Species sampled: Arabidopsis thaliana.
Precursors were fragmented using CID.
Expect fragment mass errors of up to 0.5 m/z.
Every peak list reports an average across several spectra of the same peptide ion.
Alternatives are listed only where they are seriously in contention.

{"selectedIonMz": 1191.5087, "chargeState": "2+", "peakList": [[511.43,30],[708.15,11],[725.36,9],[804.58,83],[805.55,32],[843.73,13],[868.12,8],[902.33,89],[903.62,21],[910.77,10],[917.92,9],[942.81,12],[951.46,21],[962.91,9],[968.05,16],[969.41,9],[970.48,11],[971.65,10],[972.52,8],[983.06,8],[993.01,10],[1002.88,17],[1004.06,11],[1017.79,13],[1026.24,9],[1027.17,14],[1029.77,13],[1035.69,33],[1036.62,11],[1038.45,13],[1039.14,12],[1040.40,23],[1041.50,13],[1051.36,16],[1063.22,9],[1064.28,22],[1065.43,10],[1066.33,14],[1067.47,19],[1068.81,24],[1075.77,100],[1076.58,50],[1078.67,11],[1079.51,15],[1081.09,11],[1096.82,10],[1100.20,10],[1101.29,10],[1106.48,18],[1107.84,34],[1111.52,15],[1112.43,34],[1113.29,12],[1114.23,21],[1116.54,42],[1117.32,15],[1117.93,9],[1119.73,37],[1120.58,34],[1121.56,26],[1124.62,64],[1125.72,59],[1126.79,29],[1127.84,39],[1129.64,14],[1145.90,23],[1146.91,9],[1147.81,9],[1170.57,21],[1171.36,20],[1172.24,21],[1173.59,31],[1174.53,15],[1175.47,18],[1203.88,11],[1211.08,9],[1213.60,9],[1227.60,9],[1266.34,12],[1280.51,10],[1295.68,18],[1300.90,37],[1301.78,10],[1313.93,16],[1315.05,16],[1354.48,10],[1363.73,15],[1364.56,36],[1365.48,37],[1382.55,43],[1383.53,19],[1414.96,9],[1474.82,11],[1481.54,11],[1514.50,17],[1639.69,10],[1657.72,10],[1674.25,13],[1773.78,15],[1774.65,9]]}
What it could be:
1. (me2)-LSSS(ph)PQC(cam)TLSGSS(ph)PPVGS(ph)LPK(me2) (low, 50%)
2. (me2)-LSSS(ph)PQC(cam)TLS(ph)GSSPPVGS(ph)LPK(me2) (very low, 10%)
3. (me2)-LSS(ph)SPQC(cam)TLSGSS(ph)PPVGS(ph)LPK(me2) (very low, 10%)
4. (me2)-LS(ph)SSPQC(cam)TLSGSS(ph)PPVGS(ph)LPK(me2) (very low, 5%)
Too few site-determining ions to place the modification firmly.
Peak labels (first sequence): 511.43 y5-H3PO4, 804.58 y8-H3PO4, 902.33 y8 or y16²⁺, 951.46 b8-H2O, 969.41 b8, 1213.60 y11, 1295.68 b12-H2O, 1300.90 y12, 1301.78 y12+i, 1382.55 b13-H3PO4, 1383.53 b13-H3PO4+i, 1657.72 b15-NH3 or y15-NH3, 1773.78 b16, 1774.65 b16+i